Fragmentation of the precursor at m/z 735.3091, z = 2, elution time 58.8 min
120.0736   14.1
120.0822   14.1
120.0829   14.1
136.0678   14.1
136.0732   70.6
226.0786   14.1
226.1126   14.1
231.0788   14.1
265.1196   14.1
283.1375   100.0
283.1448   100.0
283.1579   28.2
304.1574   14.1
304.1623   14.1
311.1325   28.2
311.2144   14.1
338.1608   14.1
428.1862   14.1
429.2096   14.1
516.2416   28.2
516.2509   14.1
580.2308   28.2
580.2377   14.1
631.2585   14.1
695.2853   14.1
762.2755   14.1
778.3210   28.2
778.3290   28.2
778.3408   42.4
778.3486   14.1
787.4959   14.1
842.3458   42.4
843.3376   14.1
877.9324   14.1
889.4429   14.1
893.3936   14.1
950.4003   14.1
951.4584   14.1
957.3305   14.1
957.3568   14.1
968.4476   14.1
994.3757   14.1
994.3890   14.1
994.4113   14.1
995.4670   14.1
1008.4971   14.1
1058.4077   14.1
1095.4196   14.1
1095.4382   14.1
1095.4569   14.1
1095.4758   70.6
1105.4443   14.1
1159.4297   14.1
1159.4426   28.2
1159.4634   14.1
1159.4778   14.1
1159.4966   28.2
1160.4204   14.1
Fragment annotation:
mz,ion
120.08,imm(F)
136.07,imm(Y)
283.14,a2+
304.16,y2+
516.24,y4-CH4SO+
580.23,y9++
580.24,y4+
778.34,y6-CH4SO+
842.35,y6+
957.36,y7+
994.41,y8-CH4SO+
1058.41,y8+
1095.46,y9-CH4SO+
1159.46,y9+
Possible identities:
1. FYTTDFDEM(ox)ER (secure)
Modifications: oxidation on M9
Theoretical neutral mass: 1468.5817 Da
Bond coverage: 6 of 10
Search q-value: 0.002

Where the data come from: The specimen is from Chlamydomonas reinhardtii. The digesting enzyme was trypsin. The data come from TripleTOF 5600.